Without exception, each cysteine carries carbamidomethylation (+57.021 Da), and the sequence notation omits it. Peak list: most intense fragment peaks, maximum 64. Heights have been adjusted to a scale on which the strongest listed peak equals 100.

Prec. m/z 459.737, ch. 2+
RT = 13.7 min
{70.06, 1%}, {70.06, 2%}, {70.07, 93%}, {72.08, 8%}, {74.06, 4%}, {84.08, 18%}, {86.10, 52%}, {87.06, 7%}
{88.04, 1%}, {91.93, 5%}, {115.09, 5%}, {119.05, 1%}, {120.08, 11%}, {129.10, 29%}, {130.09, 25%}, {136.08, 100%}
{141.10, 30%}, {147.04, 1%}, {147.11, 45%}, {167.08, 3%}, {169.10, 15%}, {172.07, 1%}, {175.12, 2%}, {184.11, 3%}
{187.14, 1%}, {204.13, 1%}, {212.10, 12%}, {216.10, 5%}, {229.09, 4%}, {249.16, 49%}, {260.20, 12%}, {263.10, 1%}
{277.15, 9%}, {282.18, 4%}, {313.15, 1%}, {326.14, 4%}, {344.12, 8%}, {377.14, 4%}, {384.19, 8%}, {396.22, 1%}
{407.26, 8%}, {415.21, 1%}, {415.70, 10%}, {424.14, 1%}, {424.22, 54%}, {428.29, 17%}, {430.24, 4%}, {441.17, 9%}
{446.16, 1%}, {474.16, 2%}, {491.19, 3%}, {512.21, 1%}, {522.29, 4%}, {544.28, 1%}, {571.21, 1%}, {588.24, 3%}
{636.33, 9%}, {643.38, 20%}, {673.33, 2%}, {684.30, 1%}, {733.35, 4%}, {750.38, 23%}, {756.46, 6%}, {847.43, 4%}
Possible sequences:
* APNNDFLK 99%
PTMs: none | Monoisotopic mass: 917.4607 Da | Bonds covered: 7 of 7 | Protein: Metal-dependent carboxypeptidase (ctaQ, B5Y9R3) | Residues: 187-194 | Residues whose order the peaks leave open: none
What each peak is:
{70.06, 1%} unknown, {70.06, 2%} unknown, {70.07, 93%} imm P, {72.08, 8%} unknown, {74.06, 4%} unknown, {84.08, 18%} imm K-NH3, {86.10, 52%} imm L/I, {87.06, 7%} imm N
{88.04, 1%} imm D, {91.93, 5%} unknown, {115.09, 5%} unknown, {119.05, 1%} unknown, {120.08, 11%} imm F, {129.10, 29%} y1-H2O, {130.09, 25%} y1-NH3, {136.08, 100%} unknown
{141.10, 30%} a2, {147.04, 1%} unknown, {147.11, 45%} y1, {167.08, 3%} unknown, {169.10, 15%} b2, {172.07, 1%} unknown, {175.12, 2%} unknown, {184.11, 3%} int. PN-CO
{187.14, 1%} unknown, {204.13, 1%} unknown, {212.10, 12%} int. PN, {216.10, 5%} unknown, {229.09, 4%} int. NN, {249.16, 49%} unknown, {260.20, 12%} y2, {263.10, 1%} int. DF
{277.15, 9%} unknown, {282.18, 4%} unknown, {313.15, 1%} unknown, {326.14, 4%} int. PNN, {344.12, 8%} int. NND, {377.14, 4%} int. NDF, {384.19, 8%} unknown, {396.22, 1%} unknown
{407.26, 8%} y3, {415.21, 1%} y7-H2O^2, {415.70, 10%} y7-NH3^2, {424.14, 1%} unknown, {424.22, 54%} y7^2, {428.29, 17%} unknown, {430.24, 4%} unknown, {441.17, 9%} int. PNND
{446.16, 1%} unknown, {474.16, 2%} unknown, {491.19, 3%} int. NNDF, {512.21, 1%} b5, {522.29, 4%} y4, {544.28, 1%} unknown, {571.21, 1%} unknown, {588.24, 3%} int. PNNDF
{636.33, 9%} y5, {643.38, 20%} unknown, {673.33, 2%} unknown, {684.30, 1%} unknown, {733.35, 4%} y6-NH3, {750.38, 23%} y6, {756.46, 6%} unknown, {847.43, 4%} y7

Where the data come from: Recorded for this sample: organism: SEM1b microbial consortium (Ruminiclostridium thermocellum, Coprothermobacter proteolyticus, Methanothermobacter thermautotrophicus and others); material: cells from culture; medium: spruce cellulose medium; time: 18 h. Proteins were proteolysed with trypsin. Instrument used: Q Exactive. Fragmentation used: HCD.